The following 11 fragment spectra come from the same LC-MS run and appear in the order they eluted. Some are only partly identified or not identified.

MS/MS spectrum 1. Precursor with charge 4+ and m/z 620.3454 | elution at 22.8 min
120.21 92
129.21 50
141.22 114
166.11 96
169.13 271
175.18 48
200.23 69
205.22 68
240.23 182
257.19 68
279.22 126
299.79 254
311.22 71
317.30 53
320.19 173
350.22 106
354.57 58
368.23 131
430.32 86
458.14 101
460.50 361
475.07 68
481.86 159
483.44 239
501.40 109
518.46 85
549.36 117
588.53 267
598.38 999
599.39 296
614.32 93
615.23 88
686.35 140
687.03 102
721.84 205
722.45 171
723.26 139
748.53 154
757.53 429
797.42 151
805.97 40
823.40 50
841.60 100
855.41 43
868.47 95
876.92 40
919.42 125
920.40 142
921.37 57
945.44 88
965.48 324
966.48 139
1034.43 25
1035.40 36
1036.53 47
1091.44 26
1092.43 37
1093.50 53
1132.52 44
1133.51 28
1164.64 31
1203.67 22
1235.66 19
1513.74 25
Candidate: (fo)-HLAKAPAKESAPAAAAPAAQPALAAR - 85% / something else - 15%
Peaks accounted for:
b1: 166.11
y1: 175.18
b2: 279.22
y6(2+): 299.79
y3: 317.30
b3: 350.22
y4: 430.32
b14(3+): 458.14
b15(3+): 481.86
y10(2+) or y5-H2O: 483.44
y5: 501.40
b5: 549.36
y6: 598.38
y6 13C: 599.39
b14(2+): 686.35
b15(2+) or b23(3+): 721.84
b16-H2O(2+): 748.53
b16(2+): 757.53
y8: 797.42
b17(2+): 805.97
b18(2+): 841.60
y9: 868.47
b19(2+): 876.92
y10: 965.48
y10 13C: 966.48
y11: 1036.53
b11: 1132.52
b11 13C: 1133.51
b16: 1513.74

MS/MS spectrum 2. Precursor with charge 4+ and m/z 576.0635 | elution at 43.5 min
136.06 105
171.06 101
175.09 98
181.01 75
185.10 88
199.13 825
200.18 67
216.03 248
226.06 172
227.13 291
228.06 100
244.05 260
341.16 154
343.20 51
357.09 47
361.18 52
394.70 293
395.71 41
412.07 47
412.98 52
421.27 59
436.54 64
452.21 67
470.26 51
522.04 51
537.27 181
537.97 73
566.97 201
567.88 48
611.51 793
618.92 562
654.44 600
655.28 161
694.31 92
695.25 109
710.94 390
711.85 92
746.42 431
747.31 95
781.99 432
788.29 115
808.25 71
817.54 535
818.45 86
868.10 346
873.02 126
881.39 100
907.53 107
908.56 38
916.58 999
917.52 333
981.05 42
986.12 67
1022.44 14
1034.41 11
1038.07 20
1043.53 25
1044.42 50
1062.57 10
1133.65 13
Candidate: IINEPTAAAIAYGLDK(me3)REGEK - 65% / IINEPTAAAIAYGLDKREGEK(me3) - 15% / something else - 20%
Peaks accounted for (first sequence):
imm Y: 136.06
b3(2+): 171.06
a2: 199.13
b2: 227.13
b3: 341.16
y6(2+): 394.70
y10(3+): 412.98
y11(3+): 436.54
b4: 470.26
y9(2+): 537.27
y17(3+): 611.51
y10(2+): 618.92
y11(2+): 654.44
y12(2+): 710.94
y13(2+): 746.42
y14(2+): 781.99
y6: 788.29
y15(2+): 817.54
y16(2+): 868.10
b9: 881.39
y17-H2O(2+): 907.53
y17(2+): 916.58
y18(2+): 981.05
y19(2+): 1038.07

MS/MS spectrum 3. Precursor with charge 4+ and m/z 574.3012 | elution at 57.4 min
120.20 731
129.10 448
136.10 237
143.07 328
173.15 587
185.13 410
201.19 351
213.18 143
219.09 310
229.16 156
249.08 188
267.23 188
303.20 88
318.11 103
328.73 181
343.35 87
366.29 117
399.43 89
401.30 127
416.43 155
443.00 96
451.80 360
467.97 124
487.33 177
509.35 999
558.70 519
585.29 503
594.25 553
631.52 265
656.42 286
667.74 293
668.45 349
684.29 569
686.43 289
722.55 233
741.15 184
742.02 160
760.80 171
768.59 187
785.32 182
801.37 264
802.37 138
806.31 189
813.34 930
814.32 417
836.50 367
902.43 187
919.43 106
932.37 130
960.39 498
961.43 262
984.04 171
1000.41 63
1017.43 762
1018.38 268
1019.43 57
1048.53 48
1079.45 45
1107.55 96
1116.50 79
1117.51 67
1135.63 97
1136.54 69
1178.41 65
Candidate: ERIEGVEFFAVN(deam)TDAQALRK - 99%
Peaks accounted for:
imm F: 120.20
y1-H2O: 129.10
y2: 303.20
y7(2+): 401.30
y8(2+): 451.80
y4: 487.33
y9(2+): 509.35
y10(2+): 558.70
b5: 585.29
y11(2+): 594.25
y12(2+): 667.74
b6: 684.29
y6: 686.43
y19(3+): 722.55
y13(2+): 741.15
a7: 785.32
y7: 801.37
y7 13C: 802.37
y14(2+): 806.31
b7: 813.34
b7 13C: 814.32
y8: 902.43
b8: 960.39
b8 13C: 961.43
y9-NH3: 1000.41
y9: 1017.43
y9 13C: 1018.38
a9: 1079.45
b9: 1107.55
y10: 1116.50
y10 13C: 1117.51
b10: 1178.41

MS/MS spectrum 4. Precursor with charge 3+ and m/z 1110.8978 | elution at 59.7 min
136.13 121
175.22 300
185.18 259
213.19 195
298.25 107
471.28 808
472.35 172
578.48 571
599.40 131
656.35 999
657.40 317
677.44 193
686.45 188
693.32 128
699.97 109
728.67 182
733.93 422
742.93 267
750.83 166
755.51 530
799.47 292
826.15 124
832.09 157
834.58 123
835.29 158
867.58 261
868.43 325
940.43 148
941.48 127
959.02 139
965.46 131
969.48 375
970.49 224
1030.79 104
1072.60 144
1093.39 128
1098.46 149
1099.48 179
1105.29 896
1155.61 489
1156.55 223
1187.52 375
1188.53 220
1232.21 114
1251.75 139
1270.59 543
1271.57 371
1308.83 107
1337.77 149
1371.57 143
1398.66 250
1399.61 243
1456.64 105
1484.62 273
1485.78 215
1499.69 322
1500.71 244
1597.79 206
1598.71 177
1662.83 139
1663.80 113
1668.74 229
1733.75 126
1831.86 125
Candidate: VLEN(deam)AEGDRTTPSIIAYTQDGETLVGQPAKR - 95%
Peaks accounted for:
imm Y: 136.13
y1: 175.22
a2: 185.18
b2: 213.19
y4: 471.28
y4 13C: 472.35
y11(2+): 578.48
y5: 599.40
y6: 656.35
y6 13C: 657.40
b13(2+): 686.45
y13(2+): 699.97
b14(2+): 742.93
y14(2+): 750.83
y7: 755.51
b15(2+): 799.47
y15(2+): 832.09
y16(2+): 867.58
y8: 868.43
y27(3+): 959.02
y9: 969.48
y9 13C: 970.49
b19(2+): 1030.79
y20(2+): 1072.60
y10: 1098.46
y11: 1155.61
y11 13C: 1156.55
b11: 1187.52
b11 13C: 1188.53
b23(2+): 1232.21
y23(2+): 1251.75
y12: 1270.59
y12 13C: 1271.57
y25(2+): 1337.77
b13: 1371.57
y13: 1398.66
y13 13C: 1399.61
a14: 1456.64
b14: 1484.62
b14 13C: 1485.78
y14: 1499.69
y14 13C: 1500.71
b15: 1597.79
b15 13C: 1598.71
y15: 1662.83
y15 13C: 1663.80
b16: 1668.74
y16: 1733.75
b17: 1831.86

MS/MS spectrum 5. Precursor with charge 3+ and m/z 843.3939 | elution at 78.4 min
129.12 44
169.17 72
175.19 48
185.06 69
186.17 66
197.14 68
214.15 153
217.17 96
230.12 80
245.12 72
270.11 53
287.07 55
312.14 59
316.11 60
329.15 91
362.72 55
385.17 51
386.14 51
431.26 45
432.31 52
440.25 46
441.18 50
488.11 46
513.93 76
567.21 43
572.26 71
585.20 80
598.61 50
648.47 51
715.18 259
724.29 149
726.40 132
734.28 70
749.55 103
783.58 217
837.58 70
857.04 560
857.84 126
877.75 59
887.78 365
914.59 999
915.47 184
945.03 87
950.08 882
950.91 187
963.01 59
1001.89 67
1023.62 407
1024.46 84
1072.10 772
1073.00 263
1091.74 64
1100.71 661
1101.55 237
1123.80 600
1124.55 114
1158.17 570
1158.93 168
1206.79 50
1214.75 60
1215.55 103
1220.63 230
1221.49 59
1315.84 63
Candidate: no reliable match

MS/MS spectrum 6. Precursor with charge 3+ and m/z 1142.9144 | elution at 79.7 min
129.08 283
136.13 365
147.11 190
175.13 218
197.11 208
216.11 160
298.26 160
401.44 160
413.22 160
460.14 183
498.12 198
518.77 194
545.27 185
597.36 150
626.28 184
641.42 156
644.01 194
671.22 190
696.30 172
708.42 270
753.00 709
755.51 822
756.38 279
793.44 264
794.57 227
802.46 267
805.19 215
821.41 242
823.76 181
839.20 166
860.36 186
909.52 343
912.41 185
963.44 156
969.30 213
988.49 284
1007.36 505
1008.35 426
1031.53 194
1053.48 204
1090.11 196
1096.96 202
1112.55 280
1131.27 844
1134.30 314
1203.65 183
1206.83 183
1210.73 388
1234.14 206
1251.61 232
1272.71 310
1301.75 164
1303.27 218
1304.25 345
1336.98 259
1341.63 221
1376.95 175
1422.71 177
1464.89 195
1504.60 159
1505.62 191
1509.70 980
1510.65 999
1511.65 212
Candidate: KTAEDYLGEPVTEAVITVPAYFNDAQRQATK selected as M+1 - 99%
Peaks accounted for:
y1-H2O: 129.08
imm Y: 136.13
y1: 147.11
b4(2+): 216.11
b4-NH3: 413.22
b5: 545.27
y17(3+): 641.42
b14(2+): 753.00
y13(2+): 755.51
a7 or b15-H2O(2+): 793.44
y7: 802.46
y14(2+): 805.19
b7: 821.41
b8-H2O: 860.36
b17(2+): 909.52
y16(2+): 912.41
b9 or b19(2+): 1007.36
y9: 1031.53
y20(2+): 1112.55
b11: 1203.65
y24(2+): 1303.27
y11: 1341.63
b14: 1504.60
y13: 1509.70
y13 13C: 1510.65

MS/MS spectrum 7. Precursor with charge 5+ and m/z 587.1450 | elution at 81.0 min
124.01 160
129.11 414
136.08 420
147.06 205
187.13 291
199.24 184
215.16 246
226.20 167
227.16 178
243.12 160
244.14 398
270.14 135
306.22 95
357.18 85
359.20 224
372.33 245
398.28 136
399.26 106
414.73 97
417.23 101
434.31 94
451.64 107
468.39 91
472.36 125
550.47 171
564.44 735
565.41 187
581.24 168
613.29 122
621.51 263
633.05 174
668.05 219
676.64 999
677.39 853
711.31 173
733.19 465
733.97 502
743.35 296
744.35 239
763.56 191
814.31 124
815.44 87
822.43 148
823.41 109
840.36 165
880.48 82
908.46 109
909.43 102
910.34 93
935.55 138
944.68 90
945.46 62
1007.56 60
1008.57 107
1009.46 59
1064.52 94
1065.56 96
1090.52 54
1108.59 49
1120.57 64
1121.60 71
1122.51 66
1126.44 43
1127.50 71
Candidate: KVKEERPLFPQILSSIELLQHSLPK selected as M+2 - 70% / KVKEERPLFPQ(deam)ILSSIELLQHSLPK selected as M+1 - 30%
Peaks accounted for (first sequence):
y1-H2O: 129.11
y1: 147.06
y2-H2O: 226.20
y2-NH3: 227.16
b4(2+): 243.12
y2: 244.14
y3: 357.18
b7(2+): 434.31
y8(2+) or b4-NH3: 468.39
b9(2+): 564.44
y5: 581.24
y11(2+): 633.05
y12(2+): 676.64
y13(2+): 733.19
y7: 822.43
y8: 935.55
y9: 1064.52
b9: 1127.50

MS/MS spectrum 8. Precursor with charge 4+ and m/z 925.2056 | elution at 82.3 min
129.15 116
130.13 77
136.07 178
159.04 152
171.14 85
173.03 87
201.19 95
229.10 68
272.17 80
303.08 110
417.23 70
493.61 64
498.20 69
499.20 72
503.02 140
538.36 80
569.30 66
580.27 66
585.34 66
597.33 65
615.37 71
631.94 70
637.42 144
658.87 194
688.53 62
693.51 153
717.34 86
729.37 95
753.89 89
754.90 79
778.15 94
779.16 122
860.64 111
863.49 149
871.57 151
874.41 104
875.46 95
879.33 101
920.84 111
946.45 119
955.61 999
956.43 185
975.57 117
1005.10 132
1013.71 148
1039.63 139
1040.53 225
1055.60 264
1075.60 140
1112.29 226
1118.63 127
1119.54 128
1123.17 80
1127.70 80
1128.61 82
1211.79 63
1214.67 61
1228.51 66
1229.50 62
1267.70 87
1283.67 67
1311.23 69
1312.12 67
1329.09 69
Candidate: TAEDYLGEPVTEAVITVPAYFN(deam)DAQRQATKDAGR - 75% / TAEDYLGEPVTEAVITVPAYFNDAQRQ(deam)ATKDAGR - 5% / TAEDYLGEPVTEAVITVPAYFNDAQ(deam)RQATKDAGR - 5% / something else - 15%
Peaks accounted for (first sequence):
imm Y: 136.07
b2: 173.03
y3: 303.08
b4: 417.23
b10(2+): 538.36
b5: 580.27
y17(3+): 637.42
y12(2+): 658.87
b6: 693.51
y15(2+): 871.57
b8: 879.33
prec-H2O(4+): 920.84
y17-H2O(2+): 946.45
y17(2+): 955.61
y18(2+): 1005.10
y29(3+): 1040.53
y19(2+): 1055.60
b10: 1075.60
y20(2+): 1112.29

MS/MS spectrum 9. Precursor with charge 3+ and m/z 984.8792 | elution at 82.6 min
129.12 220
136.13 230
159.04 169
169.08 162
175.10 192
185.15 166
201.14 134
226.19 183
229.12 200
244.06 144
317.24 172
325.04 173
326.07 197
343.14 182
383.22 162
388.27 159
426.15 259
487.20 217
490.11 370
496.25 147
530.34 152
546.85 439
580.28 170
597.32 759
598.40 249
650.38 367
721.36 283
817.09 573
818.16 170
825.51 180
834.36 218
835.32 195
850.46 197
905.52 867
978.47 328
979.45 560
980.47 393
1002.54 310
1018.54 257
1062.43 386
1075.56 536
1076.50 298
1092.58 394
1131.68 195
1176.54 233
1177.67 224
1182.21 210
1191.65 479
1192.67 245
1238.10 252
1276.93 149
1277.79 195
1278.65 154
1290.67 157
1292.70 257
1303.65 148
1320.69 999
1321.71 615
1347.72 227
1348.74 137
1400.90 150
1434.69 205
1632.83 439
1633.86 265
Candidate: RGVLK(carb)PGVELVEPTSGNTGIALAYVAAAR - 90%
Peaks accounted for:
a1: 129.12
imm Y: 136.13
y3(2+): 159.04
y1: 175.10
y2-NH3: 229.12
y5(2+): 244.06
y3: 317.24
y4: 388.27
b4: 426.15
y5: 487.20
b9(2+): 490.11
b10(2+): 546.85
b5-NH3: 580.28
b5: 597.32
b5 13C: 598.40
y6: 650.38
y7: 721.36
y17(2+): 817.09
y8: 834.36
b8: 850.46
y9: 905.52
y10: 1018.54
y11: 1075.56
y11 13C: 1076.50
b10: 1092.58
y12: 1176.54
b11: 1191.65
b11 13C: 1192.67
y13: 1290.67
a12: 1292.70
b12-NH3: 1303.65
b12 or y26(2+): 1320.69
y14: 1347.72
y14 13C: 1348.74
y15: 1434.69
y17: 1632.83
y17 13C: 1633.86

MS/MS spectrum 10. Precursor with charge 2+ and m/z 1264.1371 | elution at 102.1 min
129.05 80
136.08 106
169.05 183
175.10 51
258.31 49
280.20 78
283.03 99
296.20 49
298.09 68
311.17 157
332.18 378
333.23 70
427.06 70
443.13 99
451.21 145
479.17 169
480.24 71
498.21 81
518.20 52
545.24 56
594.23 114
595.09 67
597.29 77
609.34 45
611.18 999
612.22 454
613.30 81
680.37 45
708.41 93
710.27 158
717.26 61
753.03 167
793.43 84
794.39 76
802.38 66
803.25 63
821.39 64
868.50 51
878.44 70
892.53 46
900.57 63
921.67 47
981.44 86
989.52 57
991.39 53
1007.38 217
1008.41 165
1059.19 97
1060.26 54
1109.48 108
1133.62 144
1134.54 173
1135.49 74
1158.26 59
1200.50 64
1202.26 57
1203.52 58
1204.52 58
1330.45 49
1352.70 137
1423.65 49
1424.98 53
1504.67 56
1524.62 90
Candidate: KTAEDYLGEPVTEAVITVPAYFN - 99%
Peaks accounted for:
imm Y: 136.08
y2: 280.20
b3-H2O: 283.03
y3: 443.13
b5: 545.24
y5-NH3: 594.23
y5: 611.18
y5 13C: 612.22
a6: 680.37
b6 or b13-H2O(2+): 708.41
y6: 710.27
b13(2+): 717.26
b14(2+): 753.03
a7 or b15-H2O(2+): 793.43
b15(2+): 802.38
b7: 821.39
b8: 878.44
b9-H2O: 989.52
b9: 1007.38
b9 13C: 1008.41
b11: 1203.52
y13: 1423.65
b14: 1504.67

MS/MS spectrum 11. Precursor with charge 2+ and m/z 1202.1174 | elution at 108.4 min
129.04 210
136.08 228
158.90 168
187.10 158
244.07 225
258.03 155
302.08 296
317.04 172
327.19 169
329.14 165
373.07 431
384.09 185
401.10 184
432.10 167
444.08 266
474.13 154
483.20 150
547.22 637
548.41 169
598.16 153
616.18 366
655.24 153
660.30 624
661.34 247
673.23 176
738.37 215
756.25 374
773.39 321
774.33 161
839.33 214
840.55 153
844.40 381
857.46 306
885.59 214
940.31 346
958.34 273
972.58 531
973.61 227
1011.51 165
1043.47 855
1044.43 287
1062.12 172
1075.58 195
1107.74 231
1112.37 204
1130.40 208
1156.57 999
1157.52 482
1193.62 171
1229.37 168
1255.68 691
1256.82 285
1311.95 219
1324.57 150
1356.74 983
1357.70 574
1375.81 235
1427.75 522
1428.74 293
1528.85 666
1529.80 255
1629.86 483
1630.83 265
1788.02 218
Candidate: AN(deam)DAAGDGTTTATVLAQAIITEGLK - 95%
Peaks accounted for:
y1-H2O: 129.04
a2: 158.90
b2: 187.10
b3: 302.08
y3: 317.04
b4: 373.07
b5: 444.08
b6-H2O: 483.20
y5: 547.22
y5 13C: 548.41
b7-H2O: 598.16
b7: 616.18
b8-H2O: 655.24
y6: 660.30
y6 13C: 661.34
b8: 673.23
b9-H2O: 756.25
y7: 773.39
y8: 844.40
y18-H2O(2+): 885.59
b11-H2O: 958.34
y9: 972.58
y9 13C: 973.61
y10: 1043.47
y10 13C: 1044.43
b13-H2O: 1130.40
y11: 1156.57
y11 13C: 1157.52
b14-H2O: 1229.37
y12: 1255.68
y12 13C: 1256.82
y13: 1356.74
y13 13C: 1357.70
y14: 1427.75
y14 13C: 1428.74
y15: 1528.85
y15 13C: 1529.80
y16: 1629.86
y16 13C: 1630.83
y18: 1788.02

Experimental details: The digesting enzyme was trypsin. Spectra were acquired by HCD fragmentation; the instrument was Orbitrap Fusion. Expect fragment mass errors of up to 0.5 m/z.